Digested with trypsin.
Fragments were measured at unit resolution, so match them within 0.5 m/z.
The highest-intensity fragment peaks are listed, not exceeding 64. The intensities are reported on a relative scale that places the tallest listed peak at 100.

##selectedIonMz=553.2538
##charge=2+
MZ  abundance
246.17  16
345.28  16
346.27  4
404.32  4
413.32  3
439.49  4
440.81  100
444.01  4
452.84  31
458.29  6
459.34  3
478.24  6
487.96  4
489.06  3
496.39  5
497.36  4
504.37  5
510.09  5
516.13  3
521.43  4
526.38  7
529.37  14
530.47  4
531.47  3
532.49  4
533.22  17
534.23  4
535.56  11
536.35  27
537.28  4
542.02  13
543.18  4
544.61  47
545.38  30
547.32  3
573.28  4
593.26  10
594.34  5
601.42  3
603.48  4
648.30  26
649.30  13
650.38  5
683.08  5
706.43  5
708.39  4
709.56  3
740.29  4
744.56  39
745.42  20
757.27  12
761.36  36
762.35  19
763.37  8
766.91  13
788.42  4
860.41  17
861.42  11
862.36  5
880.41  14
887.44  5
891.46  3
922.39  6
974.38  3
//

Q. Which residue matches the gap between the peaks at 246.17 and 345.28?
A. Here the gap is 99.11, a match for valine (V) with its residue mass of 99.07.

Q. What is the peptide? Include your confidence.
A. MNVIDEC[+57.0215]PK
Assignment confidence: 99%
Could also be: n/a

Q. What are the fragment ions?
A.
246.17: b2
345.28: b3
404.32: y3
458.29: b4
533.22: y4
534.23: y4 M+1
544.61: precursor-H2O++
573.28: b5
648.30: y5
649.30: y5 M+1
761.36: y6
762.35: y6 M+1
860.41: y7
861.42: y7 M+1
974.38: y8

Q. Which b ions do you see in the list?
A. b2, b3, b4 and b5.

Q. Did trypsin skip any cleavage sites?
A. Zero missed sites.

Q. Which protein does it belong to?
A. DnaJ-like protein subfamily A member 3, mitochondrial (A0A8W8L3Y5), residues 231 to 239; the same sequence is also encoded elsewhere (other genes: 3).

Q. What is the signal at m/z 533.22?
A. m/z: 533.22 | Ion: y4 | Description: the last 4 residues (ECPK), charge 1+